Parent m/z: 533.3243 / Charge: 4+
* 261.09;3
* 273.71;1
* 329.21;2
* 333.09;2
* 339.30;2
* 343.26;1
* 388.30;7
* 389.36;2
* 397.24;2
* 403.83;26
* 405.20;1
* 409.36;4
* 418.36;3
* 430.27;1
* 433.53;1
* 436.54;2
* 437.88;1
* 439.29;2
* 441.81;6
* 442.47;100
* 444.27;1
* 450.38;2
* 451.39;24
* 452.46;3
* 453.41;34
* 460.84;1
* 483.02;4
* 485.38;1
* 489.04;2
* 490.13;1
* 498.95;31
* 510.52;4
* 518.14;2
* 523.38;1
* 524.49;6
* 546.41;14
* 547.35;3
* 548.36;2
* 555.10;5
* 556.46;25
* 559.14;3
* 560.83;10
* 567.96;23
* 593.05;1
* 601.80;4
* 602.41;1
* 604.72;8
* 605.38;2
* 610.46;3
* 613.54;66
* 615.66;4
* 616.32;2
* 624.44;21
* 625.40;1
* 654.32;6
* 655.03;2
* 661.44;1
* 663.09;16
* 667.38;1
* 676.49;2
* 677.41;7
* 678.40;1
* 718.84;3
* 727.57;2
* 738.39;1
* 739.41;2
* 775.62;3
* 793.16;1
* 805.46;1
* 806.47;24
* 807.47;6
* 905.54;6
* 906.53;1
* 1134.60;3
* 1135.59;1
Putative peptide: [TMTpro]-LQMEVNDIK[TMTpro]K[TMTpro]
Confidence: 99%
PTMs: a TMTpro tag on the N-terminus, a TMTpro tag on K9 and a TMTpro tag on K10
Chemical formula: C76[13C]21H167N17[15N]6O26S
Error: -0.9 ppm
Cleavages seen: 9 of 9
Species: Homo sapiens
Observed mass: 2129.268 Da
Peak annotations: 442.47 -> y6+++ or y2++, 613.54 -> y5++, 453.41 -> b5++, 498.95 -> y3++, 403.83 -> b4++ or y5-NH3+++, 556.46 -> y4++, 451.39 -> y1, 806.47 -> b4, 567.96 -> b7++, 624.44 -> b8++, 663.09 -> y6++, 546.41 -> b2, 677.41 -> b3, 807.47 -> b4 isotope, 905.54 -> b5, 510.52 -> b6++, 1134.60 -> b7, 452.46 -> y1 isotope, 547.35 -> b2 isotope, 418.36 -> b1, 727.57 -> y7++, 678.40 -> b3 isotope, 906.53 -> b5 isotope, 1135.59 -> b7 isotope

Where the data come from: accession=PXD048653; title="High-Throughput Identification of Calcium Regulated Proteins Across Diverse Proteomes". Biological source: Homo sapiens. Digestion was done with trypsin. Mass spectrometer: Orbitrap Eclipse. Fragmentation method: CID. Fragments were measured at unit resolution, so match them within 0.5 m/z.